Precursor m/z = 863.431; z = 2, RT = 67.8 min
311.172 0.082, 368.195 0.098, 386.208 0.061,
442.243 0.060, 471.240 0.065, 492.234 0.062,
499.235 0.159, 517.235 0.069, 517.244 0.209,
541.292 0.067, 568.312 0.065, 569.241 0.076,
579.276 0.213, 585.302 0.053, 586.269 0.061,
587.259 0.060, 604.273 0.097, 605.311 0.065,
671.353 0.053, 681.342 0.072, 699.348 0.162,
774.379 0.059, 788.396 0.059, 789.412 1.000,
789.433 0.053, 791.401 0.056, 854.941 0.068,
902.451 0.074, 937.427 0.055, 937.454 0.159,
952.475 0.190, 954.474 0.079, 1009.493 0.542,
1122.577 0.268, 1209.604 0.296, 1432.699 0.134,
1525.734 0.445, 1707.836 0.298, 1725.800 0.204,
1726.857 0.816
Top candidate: SLGAGMSIGYPISETSR 0.99
PTMs: none
Chemical formula: C73H120N20O26S
Matched intensity: 62%
Termini: one end was not made by the enzyme
Identified fragments: {"b4-H2O": 311.172, "b5-H2O": 368.195, "b5": 386.208, "y4": 492.234, "b6-H2O": 499.235, "b6": 517.244, "y5": 579.276, "b7-H2O": 586.269, "b7": 604.273, "y11 2+": 605.311, "y13 2+": 699.348, "b9": 774.379, "y7": 789.412, "b10": 937.454, "y8": 952.475, "y9": 1009.493, "y10": 1122.577, "y11": 1209.604, "y15": 1525.734}

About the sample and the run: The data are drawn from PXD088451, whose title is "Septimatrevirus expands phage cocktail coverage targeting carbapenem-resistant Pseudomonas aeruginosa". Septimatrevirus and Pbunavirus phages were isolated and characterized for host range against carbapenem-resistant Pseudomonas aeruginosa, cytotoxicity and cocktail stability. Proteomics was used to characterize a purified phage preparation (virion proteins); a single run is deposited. Proteolysis: trypsin. Instrument for these spectra: timsTOF HT.